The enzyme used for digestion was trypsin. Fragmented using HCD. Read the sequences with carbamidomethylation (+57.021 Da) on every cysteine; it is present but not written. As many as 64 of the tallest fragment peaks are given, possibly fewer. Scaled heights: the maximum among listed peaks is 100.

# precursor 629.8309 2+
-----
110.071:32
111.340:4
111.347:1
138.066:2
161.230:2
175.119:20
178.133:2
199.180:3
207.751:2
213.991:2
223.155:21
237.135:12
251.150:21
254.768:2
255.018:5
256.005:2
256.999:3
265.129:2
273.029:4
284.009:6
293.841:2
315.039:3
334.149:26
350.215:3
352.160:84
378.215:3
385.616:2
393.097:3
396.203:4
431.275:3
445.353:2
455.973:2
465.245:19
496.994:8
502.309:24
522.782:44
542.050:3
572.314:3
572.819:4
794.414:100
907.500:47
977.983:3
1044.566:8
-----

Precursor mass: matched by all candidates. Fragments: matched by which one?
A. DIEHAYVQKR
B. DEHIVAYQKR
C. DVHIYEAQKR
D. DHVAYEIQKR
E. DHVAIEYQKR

C, DVHIYEAQKR. Matched b and y ions per candidate: 3 for A, 3 for B, 10 for C, 5 for D and 5 for E.

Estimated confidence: 0.99
Identified fragments: 175.119 -> y1, 431.275 -> y3, 502.309 -> y4, 794.414 -> y6, 907.500 -> y7, 1044.566 -> y8, 522.782 -> y8++, 572.314 -> y9++, 352.160 -> b3, 465.245 -> b4, 334.149 -> b3-H2O, 223.155 -> int(HI-CO), 237.135 -> int(VH), 251.150 -> int(HI), 350.215 -> int(VHI), 110.071 -> Imm-H, 572.819 -> y9++ isotope